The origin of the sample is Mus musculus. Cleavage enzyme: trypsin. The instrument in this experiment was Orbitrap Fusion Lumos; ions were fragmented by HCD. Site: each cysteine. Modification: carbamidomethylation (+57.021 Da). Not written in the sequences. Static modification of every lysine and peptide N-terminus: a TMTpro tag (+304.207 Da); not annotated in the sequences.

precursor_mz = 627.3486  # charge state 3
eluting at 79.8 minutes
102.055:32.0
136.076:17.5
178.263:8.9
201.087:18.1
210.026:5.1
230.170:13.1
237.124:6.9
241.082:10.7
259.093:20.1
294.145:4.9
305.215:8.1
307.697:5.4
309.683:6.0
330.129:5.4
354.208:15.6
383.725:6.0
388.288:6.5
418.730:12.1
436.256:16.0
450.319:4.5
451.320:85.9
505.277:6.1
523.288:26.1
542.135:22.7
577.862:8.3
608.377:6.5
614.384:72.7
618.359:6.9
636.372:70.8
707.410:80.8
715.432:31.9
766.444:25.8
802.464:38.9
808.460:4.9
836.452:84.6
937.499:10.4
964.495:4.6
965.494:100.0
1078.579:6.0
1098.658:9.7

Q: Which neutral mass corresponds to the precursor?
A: The calculation (m/z − 1.00728) × 3 returns 1879.024 Da.

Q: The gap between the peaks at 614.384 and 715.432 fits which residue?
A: Subtraction gives 101.048, which matches the residue mass of threonine (T) (101.048).

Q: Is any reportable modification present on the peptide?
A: The answer is no.

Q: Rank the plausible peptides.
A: MSLAEELSTYK
Estimated confidence: 99%
Lower-ranked matches: nothing close

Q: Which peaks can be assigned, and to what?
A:
- 965.494: b6+
- 451.320: y1+
- 836.452: b5+
- 707.410: b4+
- 614.384: y2+
- 636.372: b3+
- 802.464: y4+
- 102.055: immonium E
- 715.432: y3+
- 523.288: b2+
- 259.093: EE internal
- 201.087: AE internal
- 136.076: immonium Y
- 436.256: b1+
- 241.082: EE-H2O internal
- 937.499: a6+
- 305.215: cleaved tag
- 618.359: b3-H2O+
- 608.377: a3+
- 505.277: b2-H2O+
- 1078.579: b7+
- 330.129: AEE internal
- 307.697: y2++
- 808.460: a5+

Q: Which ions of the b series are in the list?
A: b1, b2, b3, b4, b5, b6 and b7.

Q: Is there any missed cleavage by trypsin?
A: No, none.